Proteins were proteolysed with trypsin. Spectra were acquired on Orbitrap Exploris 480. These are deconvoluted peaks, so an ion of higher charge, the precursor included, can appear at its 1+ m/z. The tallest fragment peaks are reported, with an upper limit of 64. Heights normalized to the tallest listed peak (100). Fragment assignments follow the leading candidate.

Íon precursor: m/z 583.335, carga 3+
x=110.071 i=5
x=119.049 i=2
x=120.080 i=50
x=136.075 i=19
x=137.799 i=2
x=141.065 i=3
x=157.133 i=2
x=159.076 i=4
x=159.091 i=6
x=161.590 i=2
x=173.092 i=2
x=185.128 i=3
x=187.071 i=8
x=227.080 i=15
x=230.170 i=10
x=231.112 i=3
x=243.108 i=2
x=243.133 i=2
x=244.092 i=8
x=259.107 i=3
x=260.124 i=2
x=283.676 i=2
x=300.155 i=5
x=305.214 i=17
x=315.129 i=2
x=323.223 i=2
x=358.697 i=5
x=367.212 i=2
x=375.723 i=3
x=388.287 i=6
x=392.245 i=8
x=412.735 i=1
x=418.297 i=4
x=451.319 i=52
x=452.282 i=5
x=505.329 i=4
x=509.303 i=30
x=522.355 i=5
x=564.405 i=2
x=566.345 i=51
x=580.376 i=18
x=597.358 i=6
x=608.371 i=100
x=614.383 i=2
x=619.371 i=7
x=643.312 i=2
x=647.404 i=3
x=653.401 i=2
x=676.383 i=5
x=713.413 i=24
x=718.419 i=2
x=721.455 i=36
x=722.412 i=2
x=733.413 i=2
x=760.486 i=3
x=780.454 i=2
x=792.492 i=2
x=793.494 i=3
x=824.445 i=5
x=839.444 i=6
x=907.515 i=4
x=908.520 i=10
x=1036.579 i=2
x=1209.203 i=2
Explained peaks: 608.37 is b3; 451.32 is y1; 566.35 is y2; 120.08 is immonium F; 721.46 is b4; 509.30 is b2; 713.41 is y3; 580.38 is a3; 305.21 is whole tag; 187.07 is int. GE; 824.45 is y4-NH3; 300.16 is int. IGE; 452.28 is b1; 159.08 is int. GE-CO; 907.52 is b6; 315.13 is int. GEQ; 283.68 is y2++
ID: [TMTpro]-FGVIGEQFDK[TMTpro]
Conf.: secure
Modifications: a TMTpro tag on the N-terminus and a TMTpro tag on K10
Elemental formula: C69[13C]14H128N14[15N]4O22
Calculated mass: 1746.9802 Da
Backbone bonds with an ion: 8 of 9
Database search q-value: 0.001
Residues whose order the peaks leave open: G5-E6